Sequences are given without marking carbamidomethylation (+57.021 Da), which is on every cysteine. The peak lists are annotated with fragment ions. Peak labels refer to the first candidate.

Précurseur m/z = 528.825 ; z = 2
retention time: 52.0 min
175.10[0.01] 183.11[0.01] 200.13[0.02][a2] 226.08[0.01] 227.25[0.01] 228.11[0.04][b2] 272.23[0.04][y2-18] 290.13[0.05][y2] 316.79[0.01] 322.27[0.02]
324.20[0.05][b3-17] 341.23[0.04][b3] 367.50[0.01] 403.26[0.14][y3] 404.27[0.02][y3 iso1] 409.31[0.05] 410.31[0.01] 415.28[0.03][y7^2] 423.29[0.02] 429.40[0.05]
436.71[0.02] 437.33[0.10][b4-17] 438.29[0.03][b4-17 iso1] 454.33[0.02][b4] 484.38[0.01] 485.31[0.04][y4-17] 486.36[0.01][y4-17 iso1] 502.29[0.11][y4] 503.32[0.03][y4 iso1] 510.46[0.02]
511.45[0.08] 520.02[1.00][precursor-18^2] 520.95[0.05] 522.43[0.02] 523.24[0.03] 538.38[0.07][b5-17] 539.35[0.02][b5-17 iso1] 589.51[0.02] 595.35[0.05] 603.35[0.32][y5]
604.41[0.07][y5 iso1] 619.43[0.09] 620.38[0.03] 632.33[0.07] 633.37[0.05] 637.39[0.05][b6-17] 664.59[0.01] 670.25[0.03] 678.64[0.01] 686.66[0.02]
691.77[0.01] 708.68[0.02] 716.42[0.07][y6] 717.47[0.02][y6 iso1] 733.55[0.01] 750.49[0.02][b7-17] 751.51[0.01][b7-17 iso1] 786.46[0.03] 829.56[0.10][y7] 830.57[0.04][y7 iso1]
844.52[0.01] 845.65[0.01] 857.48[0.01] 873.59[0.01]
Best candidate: QVLLTVLDR
Probability: 99%
Other candidates: none in contention
Share of listed intensity explained: 73% | Organism: Cutibacterium granulosum | Precursor neutral mass: 1055.635 Da

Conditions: Source organism: Cutibacterium granulosum DSM 20700. Digestion was done with trypsin. The fragmentation method was CID, and the measurements were made on Orbitrap Fusion Lumos. Fragment tolerance: 0.5 m/z.